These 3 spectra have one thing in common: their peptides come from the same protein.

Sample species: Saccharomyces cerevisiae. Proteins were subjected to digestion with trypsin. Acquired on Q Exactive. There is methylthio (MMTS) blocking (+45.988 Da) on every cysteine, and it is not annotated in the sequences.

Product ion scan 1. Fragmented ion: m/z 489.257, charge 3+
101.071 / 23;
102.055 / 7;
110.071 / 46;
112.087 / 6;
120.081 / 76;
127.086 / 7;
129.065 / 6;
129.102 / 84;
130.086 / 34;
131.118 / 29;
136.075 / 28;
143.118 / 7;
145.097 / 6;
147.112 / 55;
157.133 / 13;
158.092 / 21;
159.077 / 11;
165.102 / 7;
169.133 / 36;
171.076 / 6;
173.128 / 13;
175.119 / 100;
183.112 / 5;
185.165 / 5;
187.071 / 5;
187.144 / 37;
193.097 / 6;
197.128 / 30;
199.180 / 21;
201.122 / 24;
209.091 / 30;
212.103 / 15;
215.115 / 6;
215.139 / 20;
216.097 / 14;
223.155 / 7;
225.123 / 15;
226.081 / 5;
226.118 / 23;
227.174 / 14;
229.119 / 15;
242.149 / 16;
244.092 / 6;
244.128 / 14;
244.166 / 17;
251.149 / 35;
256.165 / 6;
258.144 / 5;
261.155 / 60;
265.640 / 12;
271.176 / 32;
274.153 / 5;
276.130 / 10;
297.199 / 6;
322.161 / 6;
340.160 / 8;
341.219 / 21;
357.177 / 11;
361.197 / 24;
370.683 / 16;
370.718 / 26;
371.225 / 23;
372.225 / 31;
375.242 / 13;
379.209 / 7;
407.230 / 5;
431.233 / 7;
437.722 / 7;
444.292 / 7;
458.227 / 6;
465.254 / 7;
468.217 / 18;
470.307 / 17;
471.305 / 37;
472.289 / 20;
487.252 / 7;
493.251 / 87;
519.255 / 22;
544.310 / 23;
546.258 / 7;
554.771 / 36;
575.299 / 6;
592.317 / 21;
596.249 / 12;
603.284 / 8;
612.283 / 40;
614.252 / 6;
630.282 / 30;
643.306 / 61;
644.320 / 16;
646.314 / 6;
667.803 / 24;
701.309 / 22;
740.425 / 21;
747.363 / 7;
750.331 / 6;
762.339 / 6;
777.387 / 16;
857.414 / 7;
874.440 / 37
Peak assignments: y1 +K 147.112; y2 +P 244.166; y3 +Y 407.230; y6 +NQQ 777.387; y7 +P 874.440; y7++ 437.722; y8++ +V 487.252; b2 +HL 251.149; b3 +Q 379.209; b4 +N 493.251; b5 +V 592.317; y1-H2O 129.102; y1-NH3 130.086; y5-NH3 646.314; y7-NH3 857.414; b3-H2O 361.197; b5-NH3 575.299; b10-NH3++ 603.284; a2 223.155; a4 465.254; internal-PNQ 340.160; internal-PNQQ 468.217; immonium Q 101.071; immonium H 110.071; immonium Y 136.075
Best match: HLQNVPNQQYPK [near certain, 99%]

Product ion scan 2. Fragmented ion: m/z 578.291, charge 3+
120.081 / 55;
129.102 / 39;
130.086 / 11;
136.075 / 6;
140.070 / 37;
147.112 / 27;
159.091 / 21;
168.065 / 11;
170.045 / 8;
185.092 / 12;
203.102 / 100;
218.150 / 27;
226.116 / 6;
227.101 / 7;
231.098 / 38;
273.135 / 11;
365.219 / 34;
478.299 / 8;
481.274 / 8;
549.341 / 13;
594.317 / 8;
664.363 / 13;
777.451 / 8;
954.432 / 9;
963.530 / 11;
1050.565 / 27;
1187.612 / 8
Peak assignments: y1 +K 147.112; y2 +A 218.150; y3 +F 365.219; y4 +I 478.299; y5 +A 549.341; y6 +D 664.363; y7 +L 777.451; y8 +W 963.530; y9 +S 1050.565; y10 +H 1187.612; y10++ 594.317; b2 +TE 231.098; y1-H2O 129.102; y1-NH3 130.086; a2 203.102; immonium F 120.081; immonium W 159.091
Best match: TESDLHSWLDAIFAK [near certain, 99%]

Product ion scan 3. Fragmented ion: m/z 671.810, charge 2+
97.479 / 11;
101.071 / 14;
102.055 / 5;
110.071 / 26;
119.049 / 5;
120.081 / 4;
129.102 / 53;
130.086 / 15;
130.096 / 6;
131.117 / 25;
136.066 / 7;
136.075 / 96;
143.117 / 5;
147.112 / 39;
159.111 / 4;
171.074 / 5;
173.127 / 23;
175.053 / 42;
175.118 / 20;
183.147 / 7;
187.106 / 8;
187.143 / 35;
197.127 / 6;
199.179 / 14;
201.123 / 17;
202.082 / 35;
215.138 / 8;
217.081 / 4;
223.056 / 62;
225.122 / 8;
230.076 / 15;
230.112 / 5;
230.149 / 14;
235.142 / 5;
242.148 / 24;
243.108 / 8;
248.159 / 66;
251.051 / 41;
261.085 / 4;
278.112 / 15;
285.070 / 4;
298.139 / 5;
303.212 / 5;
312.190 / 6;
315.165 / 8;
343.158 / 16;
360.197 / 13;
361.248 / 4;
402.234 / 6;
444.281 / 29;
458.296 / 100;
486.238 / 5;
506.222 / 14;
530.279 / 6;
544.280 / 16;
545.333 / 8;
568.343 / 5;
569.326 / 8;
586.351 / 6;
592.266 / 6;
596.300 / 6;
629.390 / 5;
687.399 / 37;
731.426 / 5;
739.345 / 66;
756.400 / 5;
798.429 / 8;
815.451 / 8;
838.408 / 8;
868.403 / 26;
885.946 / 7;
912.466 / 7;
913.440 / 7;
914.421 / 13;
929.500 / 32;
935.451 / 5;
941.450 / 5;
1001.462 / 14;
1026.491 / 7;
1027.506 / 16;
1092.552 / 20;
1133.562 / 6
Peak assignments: y1 +K 147.112; y2 +T 248.159; y3 +I 361.248; y4 +P 458.296; y5 +Q 586.351; y6 +T 687.399; y7 +Q 815.451; y8 +N 929.500; y9 +Y 1092.552; b2 +TC 251.051; y1-H2O 129.102; y1-NH3 130.086; y2-H2O 230.149; y5-H2O 568.343; y5-NH3 569.326; y7-NH3 798.429; y8-NH3 912.466; a2 223.056; internal-IT-CO 187.143; internal-IT-H2O 197.127; internal-IT 215.138; internal-QT 230.112; internal-NQ 243.108; internal-YN 278.112; internal-PIT 312.190; immonium Q 101.071; immonium Y 136.075
Best match: TCYNQTQPITK [near certain, 99%]

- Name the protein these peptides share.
  Serine/threonine-protein kinase CLA4 (CLA4, P48562).

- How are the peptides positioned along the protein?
  TCYNQTQPITK (33-43), TESDLHSWLDAIFAK (163-177), HLQNVPNQQYPK (334-345).

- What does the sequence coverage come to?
  5% coverage, from 38 of 842 residues.